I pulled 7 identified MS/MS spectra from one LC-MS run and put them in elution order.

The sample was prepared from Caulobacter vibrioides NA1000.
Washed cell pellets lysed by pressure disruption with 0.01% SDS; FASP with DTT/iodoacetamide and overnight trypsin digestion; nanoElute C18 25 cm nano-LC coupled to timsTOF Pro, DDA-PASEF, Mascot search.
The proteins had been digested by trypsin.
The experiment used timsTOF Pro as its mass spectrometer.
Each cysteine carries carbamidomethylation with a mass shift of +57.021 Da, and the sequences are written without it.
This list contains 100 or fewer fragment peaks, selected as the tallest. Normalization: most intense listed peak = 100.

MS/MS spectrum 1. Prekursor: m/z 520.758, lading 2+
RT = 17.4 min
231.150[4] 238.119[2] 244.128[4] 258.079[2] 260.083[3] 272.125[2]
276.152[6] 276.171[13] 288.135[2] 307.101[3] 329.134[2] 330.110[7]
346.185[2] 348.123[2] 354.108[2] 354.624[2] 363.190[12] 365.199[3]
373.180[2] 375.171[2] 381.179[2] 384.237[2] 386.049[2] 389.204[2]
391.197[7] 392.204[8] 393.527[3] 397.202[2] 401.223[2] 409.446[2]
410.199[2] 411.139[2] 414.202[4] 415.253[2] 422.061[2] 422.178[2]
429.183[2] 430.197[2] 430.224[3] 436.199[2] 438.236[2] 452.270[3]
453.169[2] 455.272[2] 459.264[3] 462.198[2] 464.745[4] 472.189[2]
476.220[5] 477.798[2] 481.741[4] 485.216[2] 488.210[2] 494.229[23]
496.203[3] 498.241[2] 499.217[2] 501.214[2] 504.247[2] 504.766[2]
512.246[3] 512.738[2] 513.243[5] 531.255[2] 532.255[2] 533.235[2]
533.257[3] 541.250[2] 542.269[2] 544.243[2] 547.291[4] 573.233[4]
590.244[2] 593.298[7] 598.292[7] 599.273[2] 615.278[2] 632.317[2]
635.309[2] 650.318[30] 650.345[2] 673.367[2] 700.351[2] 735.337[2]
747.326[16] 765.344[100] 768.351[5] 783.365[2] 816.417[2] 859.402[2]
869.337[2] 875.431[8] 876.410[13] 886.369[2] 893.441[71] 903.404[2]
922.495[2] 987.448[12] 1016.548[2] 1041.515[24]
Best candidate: FKDGVMSEK [0.99]
PTMs: none
Backbone bonds with an ion: 7 of 8
What each peak is:
244.128,int KD
272.125,int DGV
276.152,y2
276.171,b2
330.110,int MSE-H2O
348.123,int MSE
363.190,y3
375.171,int GVMS
391.197,b3
476.220,y4-H2O
494.229,y4
512.246,precursor-NH3++
547.291,b5
593.298,y5
632.317,y6-H2O
650.318,y6
747.326,y7-H2O
765.344,y7
875.431,y8-H2O
876.410,y8-NH3
893.441,y8

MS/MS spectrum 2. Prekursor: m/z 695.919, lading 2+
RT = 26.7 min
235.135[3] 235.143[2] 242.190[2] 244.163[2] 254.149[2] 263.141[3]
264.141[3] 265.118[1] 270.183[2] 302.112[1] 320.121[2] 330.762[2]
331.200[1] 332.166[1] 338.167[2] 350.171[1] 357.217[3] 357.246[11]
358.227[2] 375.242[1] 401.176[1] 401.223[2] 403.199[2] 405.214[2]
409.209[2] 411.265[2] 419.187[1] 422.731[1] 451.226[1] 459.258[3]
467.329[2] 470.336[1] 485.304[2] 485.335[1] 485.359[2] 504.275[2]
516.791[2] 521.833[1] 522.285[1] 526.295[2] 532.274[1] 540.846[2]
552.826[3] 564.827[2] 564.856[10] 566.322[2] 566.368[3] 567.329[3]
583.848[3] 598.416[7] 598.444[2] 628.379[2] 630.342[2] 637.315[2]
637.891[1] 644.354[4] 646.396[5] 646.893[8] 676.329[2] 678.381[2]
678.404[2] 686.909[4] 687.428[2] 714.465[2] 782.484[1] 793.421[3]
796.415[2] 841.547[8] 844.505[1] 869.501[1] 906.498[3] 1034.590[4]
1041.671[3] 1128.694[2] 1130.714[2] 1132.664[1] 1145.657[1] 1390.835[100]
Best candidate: VYSSIKDLKPIK [0.99]
PTMs: none
Backbone bonds with an ion: 9 of 11
What each peak is:
235.143,a2
263.141,b2
332.166,b3-H2O
350.171,b3
357.246,y3
419.187,b4-H2O
485.335,y4
532.274,b5-H2O
564.856,y10++
566.322,b10++
646.396,y11++
678.381,b6
686.909,precursor-H2O++
793.421,b7
841.547,y7
906.498,b8
1034.590,b9
1041.671,y9
1128.694,y10
1390.835,precursor

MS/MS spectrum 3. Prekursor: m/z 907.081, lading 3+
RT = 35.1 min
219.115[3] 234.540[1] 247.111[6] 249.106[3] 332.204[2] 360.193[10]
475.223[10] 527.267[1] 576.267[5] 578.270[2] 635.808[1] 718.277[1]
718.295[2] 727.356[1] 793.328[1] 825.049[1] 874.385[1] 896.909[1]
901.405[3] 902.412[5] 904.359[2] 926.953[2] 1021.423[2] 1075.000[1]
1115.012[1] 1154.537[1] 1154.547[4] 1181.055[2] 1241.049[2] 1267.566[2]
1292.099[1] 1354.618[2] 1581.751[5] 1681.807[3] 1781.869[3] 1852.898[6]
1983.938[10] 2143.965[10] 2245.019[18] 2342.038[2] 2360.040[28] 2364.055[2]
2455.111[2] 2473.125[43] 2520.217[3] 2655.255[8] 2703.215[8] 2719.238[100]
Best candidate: M(+15.99)VLDTCMATVGAVSNPDHMNQNLGK [0.90]
PTMs: oxidation on M1
Backbone bonds with an ion: 9 of 24
What each peak is:
219.115,a2
247.111,b2
332.204,a3
360.193,b3
475.223,b4
576.267,b5
718.295,b6-H2O
825.049,y23+++
874.385,b8-CH4SO
901.405,precursor-NH3+++
926.953,y18++
1021.423,b9-H2O
1354.618,y12
1581.751,y15
1781.869,y17
1852.898,y18
1983.938,y19
2143.965,y20
2245.019,y21
2342.038,y22-H2O
2360.040,y22
2455.111,y23-H2O
2473.125,y23
2719.238,precursor

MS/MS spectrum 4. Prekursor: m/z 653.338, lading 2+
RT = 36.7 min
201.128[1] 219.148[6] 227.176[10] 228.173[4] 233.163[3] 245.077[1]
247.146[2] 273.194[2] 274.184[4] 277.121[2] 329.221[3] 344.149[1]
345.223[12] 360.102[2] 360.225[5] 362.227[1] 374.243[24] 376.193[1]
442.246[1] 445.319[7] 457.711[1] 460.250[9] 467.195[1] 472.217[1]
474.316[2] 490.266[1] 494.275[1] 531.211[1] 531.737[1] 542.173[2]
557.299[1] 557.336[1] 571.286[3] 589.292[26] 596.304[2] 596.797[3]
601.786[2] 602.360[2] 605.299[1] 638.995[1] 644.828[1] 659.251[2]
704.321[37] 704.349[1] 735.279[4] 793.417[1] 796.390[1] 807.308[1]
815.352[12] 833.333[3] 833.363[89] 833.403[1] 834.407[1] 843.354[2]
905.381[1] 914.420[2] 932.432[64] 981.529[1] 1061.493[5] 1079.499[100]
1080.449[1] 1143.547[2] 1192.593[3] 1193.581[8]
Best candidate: ILFVEDEDAVR [0.99]
PTMs: none
Backbone bonds with an ion: 9 of 10
What each peak is:
219.148,int FV-CO
227.176,b2
245.077,int ED
247.146,int FV
274.184,y2
344.149,y6-NH3++
345.223,y3
360.102,int DED
360.225,int LFV
374.243,b3
442.246,y4-H2O
457.711,y8-H2O++
460.250,y4
531.737,y9-NH3++
571.286,y5-H2O
589.292,y5
596.797,y10++
602.360,b5
644.828,precursor-NH3++
704.321,y6
815.352,y7-H2O
833.363,y7
914.420,y8-H2O
932.432,y8
1061.493,y9-H2O
1079.499,y9
1192.593,y10

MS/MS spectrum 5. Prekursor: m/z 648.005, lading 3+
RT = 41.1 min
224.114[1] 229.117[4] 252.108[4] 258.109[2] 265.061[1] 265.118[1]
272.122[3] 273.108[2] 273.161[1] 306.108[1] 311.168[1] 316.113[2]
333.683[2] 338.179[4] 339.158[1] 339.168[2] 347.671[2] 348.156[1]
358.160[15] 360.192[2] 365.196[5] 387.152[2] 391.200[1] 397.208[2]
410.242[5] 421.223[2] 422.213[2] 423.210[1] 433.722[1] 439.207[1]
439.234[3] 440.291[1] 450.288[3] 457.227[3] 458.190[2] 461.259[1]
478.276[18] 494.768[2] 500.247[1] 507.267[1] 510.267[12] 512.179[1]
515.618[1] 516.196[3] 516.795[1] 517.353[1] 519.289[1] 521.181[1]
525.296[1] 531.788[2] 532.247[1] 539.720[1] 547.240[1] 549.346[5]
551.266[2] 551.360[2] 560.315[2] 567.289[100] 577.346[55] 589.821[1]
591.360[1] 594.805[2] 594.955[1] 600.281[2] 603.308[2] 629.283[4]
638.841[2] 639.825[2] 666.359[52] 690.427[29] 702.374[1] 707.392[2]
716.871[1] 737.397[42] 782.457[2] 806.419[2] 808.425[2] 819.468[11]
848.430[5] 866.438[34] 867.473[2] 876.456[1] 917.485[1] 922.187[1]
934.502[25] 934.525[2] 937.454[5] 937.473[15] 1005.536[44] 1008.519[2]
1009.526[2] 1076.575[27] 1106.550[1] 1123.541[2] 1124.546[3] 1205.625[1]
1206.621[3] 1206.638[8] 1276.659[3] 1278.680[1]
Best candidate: HNLLVIEDAAEAVGATYR [0.99]
PTMs: none
Backbone bonds with an ion: 15 of 17
What each peak is:
224.114,a2
252.108,b2
258.109,int DAA
265.118,int TY
272.122,int AAE
316.113,int EDA
333.683,y6++
338.179,y2
358.160,int IED
360.192,y7-H2O++
365.196,b3
387.152,int EDAA
410.242,b7++
421.223,y3-H2O
433.722,y8++
439.234,y3
457.227,int VIED
461.259,b4-NH3
478.276,b4
494.768,b9-NH3++
510.267,y4
560.315,b5-NH3
567.289,y5
577.346,b5
594.805,b11-NH3++
603.308,b11++
638.841,b12++
666.359,y6
690.427,b6
716.871,b14++
737.397,y7
819.468,b7
848.430,y8-H2O
866.438,y8
917.485,b8-NH3
934.502,b8
937.473,y9
1005.536,b9
1008.519,y10
1009.526,y10 iso1
1076.575,b10
1123.541,y11
1205.625,b11
1276.659,b12

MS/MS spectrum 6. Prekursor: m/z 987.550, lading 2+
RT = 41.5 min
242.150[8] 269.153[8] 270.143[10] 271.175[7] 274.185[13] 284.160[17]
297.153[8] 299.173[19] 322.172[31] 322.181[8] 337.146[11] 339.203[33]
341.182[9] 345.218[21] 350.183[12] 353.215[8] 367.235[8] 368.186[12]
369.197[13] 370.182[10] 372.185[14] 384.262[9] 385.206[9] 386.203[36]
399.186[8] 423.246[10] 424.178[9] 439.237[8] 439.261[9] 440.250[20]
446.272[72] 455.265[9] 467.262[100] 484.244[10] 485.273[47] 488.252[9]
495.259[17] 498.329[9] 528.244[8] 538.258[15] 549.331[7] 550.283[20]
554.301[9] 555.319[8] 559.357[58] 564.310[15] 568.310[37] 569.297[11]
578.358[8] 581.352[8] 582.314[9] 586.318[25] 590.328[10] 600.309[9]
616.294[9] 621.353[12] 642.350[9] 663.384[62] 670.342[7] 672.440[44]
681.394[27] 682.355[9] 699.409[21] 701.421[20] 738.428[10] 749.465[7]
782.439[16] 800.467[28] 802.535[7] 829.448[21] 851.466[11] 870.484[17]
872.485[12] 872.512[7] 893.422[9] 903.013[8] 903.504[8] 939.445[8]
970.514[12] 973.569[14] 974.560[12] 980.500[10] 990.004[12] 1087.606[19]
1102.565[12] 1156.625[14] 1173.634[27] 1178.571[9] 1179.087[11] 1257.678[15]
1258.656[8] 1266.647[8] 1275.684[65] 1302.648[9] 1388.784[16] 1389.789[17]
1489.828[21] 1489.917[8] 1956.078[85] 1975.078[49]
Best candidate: GLQSVTITSNTAELITAVR [0.99]
PTMs: none
Backbone bonds with an ion: 15 of 18
What each peak is:
242.150,int LQ
271.175,a3
274.185,y2
299.173,b3
345.218,y3
368.186,b4-H2O
386.203,b4
446.272,y4
467.262,b5-H2O
485.273,b5
559.357,y5
568.310,b6-H2O
569.297,b6-NH3
586.318,b6
672.440,y6
681.394,b7-H2O
699.409,b7
782.439,b8-H2O
800.467,b8
829.448,y16-H2O++
872.512,y8
973.569,y9
1087.606,y10
1102.565,b11
1156.625,y11-H2O
1173.634,b12
1257.678,y12-H2O
1258.656,y12-NH3
1275.684,y12
1302.648,b13
1388.784,y13
1389.789,y13 iso1
1489.828,y14

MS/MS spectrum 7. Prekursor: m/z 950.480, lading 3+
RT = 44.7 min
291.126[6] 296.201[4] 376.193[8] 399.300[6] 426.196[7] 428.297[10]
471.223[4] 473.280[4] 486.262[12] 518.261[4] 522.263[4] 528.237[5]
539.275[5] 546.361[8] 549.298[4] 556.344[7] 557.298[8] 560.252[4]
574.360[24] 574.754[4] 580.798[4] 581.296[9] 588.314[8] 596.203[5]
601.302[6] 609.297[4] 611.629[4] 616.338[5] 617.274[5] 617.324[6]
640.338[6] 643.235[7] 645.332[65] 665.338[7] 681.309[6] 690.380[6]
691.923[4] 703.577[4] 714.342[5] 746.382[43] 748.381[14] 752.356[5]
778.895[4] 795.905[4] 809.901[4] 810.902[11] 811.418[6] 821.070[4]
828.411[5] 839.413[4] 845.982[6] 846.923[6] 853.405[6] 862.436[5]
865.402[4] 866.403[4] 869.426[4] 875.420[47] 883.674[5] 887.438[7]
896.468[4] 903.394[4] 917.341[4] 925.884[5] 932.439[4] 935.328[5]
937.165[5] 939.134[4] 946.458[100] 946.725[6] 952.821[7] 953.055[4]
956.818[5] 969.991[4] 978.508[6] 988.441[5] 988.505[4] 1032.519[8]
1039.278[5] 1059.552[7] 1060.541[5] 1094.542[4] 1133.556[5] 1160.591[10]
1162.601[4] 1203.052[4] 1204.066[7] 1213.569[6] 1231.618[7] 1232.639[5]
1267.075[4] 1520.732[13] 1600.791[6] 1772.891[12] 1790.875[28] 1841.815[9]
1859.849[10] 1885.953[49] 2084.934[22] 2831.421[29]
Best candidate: LTVLFDDNNTTIDGVATIAETGDQVAR [0.90]
PTMs: none
Backbone bonds with an ion: 12 of 26
What each peak is:
296.201,b3-H2O
473.280,y4
546.361,a5
556.344,b5-H2O
574.360,b5
580.798,y11++
588.314,y5
645.332,y6
746.382,y7
875.420,y8
946.458,y9
1032.519,b9
1059.552,y10
1133.556,b10
1160.591,y11
1203.052,y23-H2O++
1231.618,y12
1600.791,b15-H2O
1772.891,b17-H2O
1790.875,b17
1885.953,b18-H2O